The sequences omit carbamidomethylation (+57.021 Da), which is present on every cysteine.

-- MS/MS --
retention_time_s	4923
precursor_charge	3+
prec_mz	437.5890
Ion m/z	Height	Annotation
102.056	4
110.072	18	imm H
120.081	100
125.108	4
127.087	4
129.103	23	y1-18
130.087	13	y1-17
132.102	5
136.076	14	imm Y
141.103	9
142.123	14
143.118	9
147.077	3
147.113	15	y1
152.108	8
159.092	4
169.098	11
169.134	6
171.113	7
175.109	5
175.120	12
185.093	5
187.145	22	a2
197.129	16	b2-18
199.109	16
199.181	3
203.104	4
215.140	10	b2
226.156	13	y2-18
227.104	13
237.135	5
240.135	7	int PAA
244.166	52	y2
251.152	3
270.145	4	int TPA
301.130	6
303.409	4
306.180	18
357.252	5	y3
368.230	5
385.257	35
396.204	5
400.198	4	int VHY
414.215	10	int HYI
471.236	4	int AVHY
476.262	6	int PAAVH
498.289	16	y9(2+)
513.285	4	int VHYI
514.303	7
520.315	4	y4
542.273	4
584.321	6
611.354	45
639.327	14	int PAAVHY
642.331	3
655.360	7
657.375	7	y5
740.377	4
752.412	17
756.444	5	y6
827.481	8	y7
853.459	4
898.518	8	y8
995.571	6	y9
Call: LTTPAAVHYIPK 99%
Bonds covered: 10 of 11 | Protein's organism: Drosophila melanogaster | Order taken from the database: L1-T2

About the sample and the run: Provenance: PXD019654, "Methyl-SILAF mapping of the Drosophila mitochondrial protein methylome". Sample from Drosophila melanogaster. The peptides come from proteins digested with trypsin. MS/MS fragmentation: HCD.